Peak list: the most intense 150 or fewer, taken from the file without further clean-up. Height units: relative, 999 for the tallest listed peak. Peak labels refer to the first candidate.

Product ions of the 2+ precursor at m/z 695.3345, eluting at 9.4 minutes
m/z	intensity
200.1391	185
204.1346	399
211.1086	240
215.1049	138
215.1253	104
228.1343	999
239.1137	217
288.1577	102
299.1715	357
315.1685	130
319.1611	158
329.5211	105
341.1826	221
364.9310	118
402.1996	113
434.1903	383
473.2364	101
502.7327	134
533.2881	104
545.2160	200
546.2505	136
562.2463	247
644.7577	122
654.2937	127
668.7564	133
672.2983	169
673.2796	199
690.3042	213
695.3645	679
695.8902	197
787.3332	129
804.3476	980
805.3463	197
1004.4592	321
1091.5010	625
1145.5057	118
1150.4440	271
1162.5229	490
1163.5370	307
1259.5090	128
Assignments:
ion	m/z
a2	200.1391
y2	204.1346
b2-NH3	211.1086
b2	228.1343
SK[+72.0211] internal	288.1577
b3	299.1715
K[+72.0211]N internal	315.1685
y3	319.1611
SK[+72.0211]N internal	402.1996
y4	434.1903
NASK[+72.0211] internal	473.2364
y8 2+	502.7327
y5-NH3	545.2160
y9 2+	546.2505
y5	562.2463
y6-H2O	672.2983
y6-NH3	673.2796
y6	690.3042
y7	804.3476
y7 M+1	805.3463
y8	1004.4592
y9	1091.5010
y10-NH3	1145.5057
y10	1162.5229
Peptide call: INASK[+72.0211]NQQDDGK, 75%
Observed mass: 1388.654 Da

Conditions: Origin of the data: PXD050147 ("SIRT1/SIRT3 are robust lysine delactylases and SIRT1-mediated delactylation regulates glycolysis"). The biological material was derived from Homo sapiens. The study asks whether the sirtuins SIRT1 and SIRT3 remove lysine lactylation (Kla) and which proteins they target. Proteins from wild-type, SIRT1 knockout and SIRT3 knockout HepG2 cells were digested, and lactylated or acetylated peptides were enriched with pan-specific antibodies and quantified. Conditions of this sample: strain: HepG2; material: cells; health: hepatoblastoma; genotype: SIRT1 knockout; extract: lysine lactylation peptide enrichment (pan anti-Kla). Cleavage enzyme: trypsin. Run on Q Exactive HF, fragmented with HCD.